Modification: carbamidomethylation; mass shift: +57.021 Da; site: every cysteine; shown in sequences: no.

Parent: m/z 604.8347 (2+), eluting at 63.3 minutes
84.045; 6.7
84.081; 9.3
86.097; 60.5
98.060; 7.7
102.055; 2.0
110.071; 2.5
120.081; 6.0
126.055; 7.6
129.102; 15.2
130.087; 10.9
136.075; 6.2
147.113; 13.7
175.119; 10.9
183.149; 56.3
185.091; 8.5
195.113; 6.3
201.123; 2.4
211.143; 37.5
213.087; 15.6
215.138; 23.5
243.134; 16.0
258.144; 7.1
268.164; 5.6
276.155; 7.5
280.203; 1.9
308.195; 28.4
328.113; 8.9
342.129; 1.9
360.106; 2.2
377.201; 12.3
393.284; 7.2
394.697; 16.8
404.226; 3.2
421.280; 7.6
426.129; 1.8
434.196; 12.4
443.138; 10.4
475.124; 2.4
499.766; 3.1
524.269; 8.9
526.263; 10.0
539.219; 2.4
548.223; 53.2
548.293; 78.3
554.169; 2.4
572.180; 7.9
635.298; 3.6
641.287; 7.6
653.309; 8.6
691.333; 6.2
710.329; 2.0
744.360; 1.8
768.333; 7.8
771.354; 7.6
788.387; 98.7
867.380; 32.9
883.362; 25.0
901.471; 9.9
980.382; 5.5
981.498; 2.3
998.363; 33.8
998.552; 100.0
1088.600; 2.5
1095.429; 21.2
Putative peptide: LPPLPGTETQR (very high, 99%)
Mods: none; Precursor error: -1.0 ppm; Matched intensity: 45%; Bonds covered: 7 of 10; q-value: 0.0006; Source protein: Malectin-B,Malectin-A,Malectin (MEDL_4312, A0A8S3Q367); Measured neutral mass: 1207.655 Da; Stretches of unproven order: G6-E8, T9-Q10
Peak annotations: 175.119 y(1) +R; 404.226 y(3) +TQ; 691.333 y(6) +GTE; 788.387 y(7) +P; 394.697 y(7)²⁺; 901.471 y(8) +L; 499.766 y(9)²⁺ +P; 548.293 y(10)²⁺ +P; 211.143 b(2) +LP; 308.195 b(3) +P; 421.280 b(4) +L; 771.354 y(7)-NH3; 981.498 y(9)-NH3; 183.149 a(2); 280.203 a(3); 393.284 a(4); 195.113 internal-PP; 268.164 internal-LPG; 84.045 imm E-H2O; 86.097 imm L/I; 102.055 imm E
Likely co-fragmented peptide: LPDDDEFTEK (2+), giving 147.113 y(1); 276.155 y(2); 377.201 y(3); 524.269 y(4); 653.309 y(5); 883.362 y(7)

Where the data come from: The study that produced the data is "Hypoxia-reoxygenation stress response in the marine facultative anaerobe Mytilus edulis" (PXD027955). Organism of origin: Mytilus edulis. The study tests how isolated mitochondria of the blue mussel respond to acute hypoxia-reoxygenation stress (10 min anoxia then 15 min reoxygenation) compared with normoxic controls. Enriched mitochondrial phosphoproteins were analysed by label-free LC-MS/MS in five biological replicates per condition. Sample details: material: digestive gland mitochondria; extract: phosphoprotein enrichment; treatment: hypoxia-reoxygenation (10 min anoxia, 15 min reoxygenation). The proteins underwent trypsin digestion. What were the spectra measured on? Q Exactive.